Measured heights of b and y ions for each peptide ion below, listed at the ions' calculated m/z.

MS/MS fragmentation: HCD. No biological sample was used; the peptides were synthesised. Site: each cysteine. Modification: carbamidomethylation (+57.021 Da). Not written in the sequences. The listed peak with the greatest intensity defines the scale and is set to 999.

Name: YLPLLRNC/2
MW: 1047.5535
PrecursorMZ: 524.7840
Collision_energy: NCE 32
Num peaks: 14
179.05 36 y(1)
277.15 77 b(2)
293.09 13 y(2)
338.18 6 y(5)++
374.21 3 b(3)
386.71 672 y(6)++
443.25 6 y(7)++
449.19 58 y(3)
487.29 3 b(4)
562.28 442 y(4)
675.36 317 y(5)
772.41 999 y(6)
870.52 2 b(7)
885.50 9 y(7)

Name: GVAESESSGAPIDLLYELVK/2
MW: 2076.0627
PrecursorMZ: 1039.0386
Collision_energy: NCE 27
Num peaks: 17
147.11 312 y(1)
228.13 264 b(3)
246.18 357 y(2)
357.18 374 b(4)
359.27 547 y(3)
488.31 764 y(4)
573.25 142 b(6)
651.37 999 y(5)
764.46 353 y(6)
875.37 141 b(10)
877.54 265 y(7)
925.48 147 y(17)++
1200.54 202 b(13)
1313.62 177 b(14)
1426.71 174 b(15)
1589.77 183 b(16)
1718.81 153 b(17)

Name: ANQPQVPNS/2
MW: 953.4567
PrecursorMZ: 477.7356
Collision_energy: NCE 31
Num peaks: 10
106.05 44 y(1)
186.09 527 b(2)
220.09 53 y(2)
314.15 306 b(3)
317.15 999 y(3)
411.20 102 b(4)
416.21 108 y(4)
539.26 104 b(5)
638.33 147 b(6)
641.33 69 y(6)

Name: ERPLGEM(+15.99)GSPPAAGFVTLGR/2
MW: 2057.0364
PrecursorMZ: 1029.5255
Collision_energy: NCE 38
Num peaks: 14
175.12 570 y(1)
232.14 134 y(2)
286.15 525 b(2)
345.22 85 y(3)
446.27 167 y(4)
543.31 240 y(11)++
545.34 144 y(5)
682.35 148 b(6)
749.43 201 y(7)
806.89 77 b(16)++
820.47 102 y(8)
1085.61 999 y(11)
1172.64 194 y(12)
1229.66 343 y(13)